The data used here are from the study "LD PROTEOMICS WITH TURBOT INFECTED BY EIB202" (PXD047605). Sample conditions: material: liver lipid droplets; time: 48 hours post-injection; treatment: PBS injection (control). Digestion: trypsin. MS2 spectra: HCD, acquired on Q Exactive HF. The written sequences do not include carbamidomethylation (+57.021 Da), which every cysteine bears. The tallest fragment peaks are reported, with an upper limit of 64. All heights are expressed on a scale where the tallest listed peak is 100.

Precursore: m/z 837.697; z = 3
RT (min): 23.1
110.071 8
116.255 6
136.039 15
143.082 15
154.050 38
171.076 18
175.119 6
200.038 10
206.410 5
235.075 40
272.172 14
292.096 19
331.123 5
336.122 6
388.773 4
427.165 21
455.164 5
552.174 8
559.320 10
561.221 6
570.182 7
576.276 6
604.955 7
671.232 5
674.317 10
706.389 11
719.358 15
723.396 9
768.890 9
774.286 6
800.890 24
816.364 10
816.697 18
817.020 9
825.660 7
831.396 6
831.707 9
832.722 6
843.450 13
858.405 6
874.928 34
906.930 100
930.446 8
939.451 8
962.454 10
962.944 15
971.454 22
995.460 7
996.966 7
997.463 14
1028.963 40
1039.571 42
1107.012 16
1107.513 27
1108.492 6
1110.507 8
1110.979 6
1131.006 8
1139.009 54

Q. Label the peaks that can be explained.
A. 175.119 y(1)+; 272.172 y(2)+; 559.320 y(5)+; 706.389 y(6)+; 843.450 y(7)+; 1039.571 y(9)+; 719.358 y(13)++; 800.890 y(14)++; 858.405 y(15)++; 906.930 y(16)++; 971.454 y(17)++; 1028.963 y(18)++; 1110.507 y(19)++; 1139.009 y(20)++; 235.075 b(2)+; 292.096 b(3)+; 455.164 b(4)+; 570.182 b(5)+; 768.890 y(14)-CH4SO++; 874.928 y(16)-CH4SO++; 939.451 y(17)-CH4SO++; 962.454 y(17)-H2O++; 962.944 y(17)-NH3++; 996.966 y(18)-CH4SO++; 1107.012 y(20)-CH4SO++; 171.076 b(2)-CH4SO+; 552.174 b(5)-H2O+; 427.165 a(4)+; 816.364 precursor-CH4SO+++; 336.122 int GYD; 110.071 H immonium; 816.697 precursor-CH4SO+++ 13C; 997.463 y(18)-CH4SO++ 13C; 1107.513 y(20)-CH4SO++ 13C

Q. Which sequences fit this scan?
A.
1. SM[+15.9949]GYDEPDYGM[+15.9949]GHPVHFSTVPR (near certain)